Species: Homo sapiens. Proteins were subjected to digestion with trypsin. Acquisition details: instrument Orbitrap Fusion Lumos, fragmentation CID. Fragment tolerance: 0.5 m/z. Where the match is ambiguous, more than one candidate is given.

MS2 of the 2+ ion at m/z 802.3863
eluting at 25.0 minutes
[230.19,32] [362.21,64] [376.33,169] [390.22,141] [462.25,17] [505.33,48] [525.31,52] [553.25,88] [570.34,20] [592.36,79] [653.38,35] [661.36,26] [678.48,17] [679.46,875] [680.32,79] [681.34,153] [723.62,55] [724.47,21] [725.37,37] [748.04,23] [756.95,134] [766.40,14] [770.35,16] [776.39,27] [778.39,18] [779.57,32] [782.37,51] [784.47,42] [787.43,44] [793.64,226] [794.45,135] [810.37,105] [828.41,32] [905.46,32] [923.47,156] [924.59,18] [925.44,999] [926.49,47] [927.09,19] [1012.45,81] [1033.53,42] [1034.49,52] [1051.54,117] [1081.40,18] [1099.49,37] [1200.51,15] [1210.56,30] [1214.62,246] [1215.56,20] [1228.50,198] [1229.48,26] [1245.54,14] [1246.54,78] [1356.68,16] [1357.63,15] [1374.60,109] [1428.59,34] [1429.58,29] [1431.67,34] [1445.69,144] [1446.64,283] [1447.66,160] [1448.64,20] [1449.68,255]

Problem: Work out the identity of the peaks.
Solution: 376.33 -> y1, 505.33 -> y2, 592.36 -> y3, 679.46 -> y4, 794.45 -> y5, 923.47 -> y6, 1051.54 -> y7, 1214.62 -> y8, 390.22 -> b1, 553.25 -> b2, 681.34 -> b3, 810.37 -> b4, 925.44 -> b5, 1012.45 -> b6, 1099.49 -> b7, 1228.50 -> b8, 661.36 -> y4-18, 776.39 -> y5-18, 905.46 -> y6-18, 1033.53 -> y7-18, 1034.49 -> y7-17, 1210.56 -> b8-18, 362.21 -> a1, 525.31 -> a2, 653.38 -> a3, 782.37 -> a4, 793.64 -> precursor-18(2+), 680.32 -> y4 13C, 924.59 -> y6 13C, 926.49 -> b5 13C, 1215.56 -> y8 13C, 1229.48 -> b8 13C

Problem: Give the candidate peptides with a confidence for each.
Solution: (+229.16)-C(+57.02)YQEDSSEK(+229.16)
Confidence in the match: high, 99%

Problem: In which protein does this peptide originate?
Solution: Lysine-specific demethylase 2A (KDM2A, Q9Y2K7), residues 675 to 683.